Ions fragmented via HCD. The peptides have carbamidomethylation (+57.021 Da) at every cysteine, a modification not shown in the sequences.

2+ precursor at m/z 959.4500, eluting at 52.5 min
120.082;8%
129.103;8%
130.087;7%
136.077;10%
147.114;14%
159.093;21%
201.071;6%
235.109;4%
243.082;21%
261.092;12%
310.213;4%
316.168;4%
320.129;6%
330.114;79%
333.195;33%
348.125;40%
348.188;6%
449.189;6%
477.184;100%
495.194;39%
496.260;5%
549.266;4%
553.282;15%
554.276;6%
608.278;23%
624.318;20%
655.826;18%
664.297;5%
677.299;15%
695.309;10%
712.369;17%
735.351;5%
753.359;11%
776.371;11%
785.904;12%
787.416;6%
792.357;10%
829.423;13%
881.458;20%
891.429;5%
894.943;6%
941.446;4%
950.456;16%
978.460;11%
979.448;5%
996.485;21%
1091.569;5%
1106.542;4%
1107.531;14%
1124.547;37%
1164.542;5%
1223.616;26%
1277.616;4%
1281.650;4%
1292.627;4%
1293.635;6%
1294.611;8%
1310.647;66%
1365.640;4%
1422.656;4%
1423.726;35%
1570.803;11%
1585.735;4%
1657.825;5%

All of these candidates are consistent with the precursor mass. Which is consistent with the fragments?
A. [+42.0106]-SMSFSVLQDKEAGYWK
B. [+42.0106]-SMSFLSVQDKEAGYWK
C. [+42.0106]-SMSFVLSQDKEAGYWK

Answer: B

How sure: high
Peak labels: 120.082 is immonium F; 129.103 is y1-H2O; 130.087 is y1-NH3; 136.077 is immonium Y; 147.114 is y1; 159.093 is immonium W; 235.109 is internal-SF; 243.082 is b2-H2O; 261.092 is b2; 316.168 is y2-NH3; 320.129 is a3; 330.114 is b3-H2O; 333.195 is y2; 348.125 is b3; 477.184 is b4-H2O; 495.194 is b4; 496.260 is y3; 553.282 is y4; 608.278 is b5; 624.318 is y5; 655.826 is y11²⁺; 677.299 is b6-H2O; 695.309 is b6; 712.369 is y12²⁺; 735.351 is y6-H2O; 753.359 is y6; 776.371 is b7-H2O; 785.904 is y13²⁺; 829.423 is y14²⁺; 881.458 is y7; 894.943 is y15²⁺; 950.456 is precursor-H2O²⁺; 996.485 is y8; 1106.542 is y9-H2O; 1124.547 is y9; 1223.616 is y10; 1292.627 is y11-H2O; 1294.611 is b11; 1310.647 is y11; 1365.640 is b12; 1422.656 is b13; 1423.726 is y12; 1570.803 is y13; 1585.735 is b14; 1657.825 is y14